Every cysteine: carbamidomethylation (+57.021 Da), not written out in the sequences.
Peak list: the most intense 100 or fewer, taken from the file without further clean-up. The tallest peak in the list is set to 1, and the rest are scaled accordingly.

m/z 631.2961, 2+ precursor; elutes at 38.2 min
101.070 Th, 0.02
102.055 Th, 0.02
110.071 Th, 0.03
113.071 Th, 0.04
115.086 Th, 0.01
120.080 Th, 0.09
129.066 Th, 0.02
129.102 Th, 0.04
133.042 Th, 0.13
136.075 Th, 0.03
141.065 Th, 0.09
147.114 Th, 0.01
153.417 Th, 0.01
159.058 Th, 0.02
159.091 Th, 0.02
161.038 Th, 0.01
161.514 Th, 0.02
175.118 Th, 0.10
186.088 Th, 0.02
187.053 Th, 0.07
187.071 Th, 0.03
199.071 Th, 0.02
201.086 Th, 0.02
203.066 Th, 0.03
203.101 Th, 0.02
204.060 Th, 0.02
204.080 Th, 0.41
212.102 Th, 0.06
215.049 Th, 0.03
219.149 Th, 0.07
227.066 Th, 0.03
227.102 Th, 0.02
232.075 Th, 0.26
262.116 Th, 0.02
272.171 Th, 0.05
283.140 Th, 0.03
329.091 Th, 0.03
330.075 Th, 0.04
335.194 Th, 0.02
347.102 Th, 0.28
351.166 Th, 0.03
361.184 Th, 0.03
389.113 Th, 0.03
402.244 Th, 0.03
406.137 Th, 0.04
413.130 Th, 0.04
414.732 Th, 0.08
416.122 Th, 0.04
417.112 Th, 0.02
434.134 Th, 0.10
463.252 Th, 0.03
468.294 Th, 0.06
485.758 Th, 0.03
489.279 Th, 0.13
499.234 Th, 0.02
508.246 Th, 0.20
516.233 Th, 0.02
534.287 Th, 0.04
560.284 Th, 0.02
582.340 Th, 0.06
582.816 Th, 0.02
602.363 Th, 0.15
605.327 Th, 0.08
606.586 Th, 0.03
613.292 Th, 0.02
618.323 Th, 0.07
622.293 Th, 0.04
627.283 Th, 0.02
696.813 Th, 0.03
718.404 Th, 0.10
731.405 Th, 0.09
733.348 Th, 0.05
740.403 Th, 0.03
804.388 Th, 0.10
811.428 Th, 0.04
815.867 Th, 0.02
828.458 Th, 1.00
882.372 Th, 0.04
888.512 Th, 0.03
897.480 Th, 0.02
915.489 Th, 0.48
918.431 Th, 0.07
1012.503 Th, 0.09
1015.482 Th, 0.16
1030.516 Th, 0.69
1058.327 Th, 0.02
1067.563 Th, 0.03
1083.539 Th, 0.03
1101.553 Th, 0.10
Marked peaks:
y1: 175.12
y3: 402.24
y4: 489.28
y5: 602.36
y6: 731.41
y7: 828.46
y7++: 414.73
y8: 915.49
y9: 1030.52
y10: 1101.55
b2: 232.08
b3: 347.10
b4: 434.13
y7-NH3: 811.43
y8-H2O: 897.48
y9-H2O: 1012.50
y10-H2O: 1083.54
b3-H2O: 329.09
b4-H2O: 416.12
a1: 133.04
a2: 204.08
a4: 406.14
prec-H2O++: 622.29
internal-AD: 187.07
internal-DS: 203.07
internal-PE: 227.10
Imm-E: 102.06
First choice: CADSPELSNLR
Confidence: confident, 99%
Modifications: only the fixed ones; Theoretical neutral mass: 1260.5769 Da; Precursor error: +0.6 ppm; Explained intensity: 63%; Cleavages seen: 9 of 10; Source protein: Glycerol-3-phosphate-acyltransferase (TGRH88_072770, A0A7J6K375); Residues: 749-759; Precursor neutral mass: 1260.578 Da; Order taken from the database: N9-L10

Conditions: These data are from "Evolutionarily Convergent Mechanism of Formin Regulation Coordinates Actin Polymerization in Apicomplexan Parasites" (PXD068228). The sample is from Toxoplasma gondii ME49. Proteolysis was carried out with trypsin. The measurements were made on Orbitrap Eclipse.